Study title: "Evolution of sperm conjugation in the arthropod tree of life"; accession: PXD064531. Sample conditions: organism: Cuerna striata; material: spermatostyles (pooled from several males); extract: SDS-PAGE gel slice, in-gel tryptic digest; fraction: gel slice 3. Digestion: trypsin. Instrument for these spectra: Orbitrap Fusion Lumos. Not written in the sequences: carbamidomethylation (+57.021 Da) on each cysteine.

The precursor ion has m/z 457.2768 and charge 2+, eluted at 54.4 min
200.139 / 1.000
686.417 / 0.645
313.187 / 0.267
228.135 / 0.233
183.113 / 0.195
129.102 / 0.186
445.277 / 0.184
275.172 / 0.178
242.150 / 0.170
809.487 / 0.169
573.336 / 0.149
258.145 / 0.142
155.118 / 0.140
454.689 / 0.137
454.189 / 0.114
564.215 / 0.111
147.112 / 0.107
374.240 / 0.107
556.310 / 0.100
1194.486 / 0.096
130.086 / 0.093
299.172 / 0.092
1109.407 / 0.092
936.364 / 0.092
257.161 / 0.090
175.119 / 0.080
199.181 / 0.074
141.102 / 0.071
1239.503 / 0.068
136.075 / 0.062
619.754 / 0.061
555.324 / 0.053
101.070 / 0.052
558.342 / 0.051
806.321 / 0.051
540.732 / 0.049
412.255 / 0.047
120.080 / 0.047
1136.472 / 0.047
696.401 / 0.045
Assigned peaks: 147.112 [y1]; 275.172 [y2]; 374.240 [y3]; 445.277 [y4]; 573.336 [y5]; 686.417 [y6]; 228.135 [b2]; 129.102 [y1-H2O]; 130.086 [y1-NH3]; 257.161 [y2-H2O]; 258.145 [y2-NH3]; 556.310 [y5-NH3]; 200.139 [a2]; 242.150 [int LQ]; 299.172 [int QAV]; 313.187 [int LQA]; 412.255 [int LQAV]; 101.070 [imm. Q]
Assignment: NILQAVQK
How sure: near certain, 99%
Lower-ranked matches: none close
PTMs: none
Calculated mass: 912.5393 Da
Intensity explained: 67%
Bond coverage: 6 of 7
Residues whose order the peaks leave open: N1-I2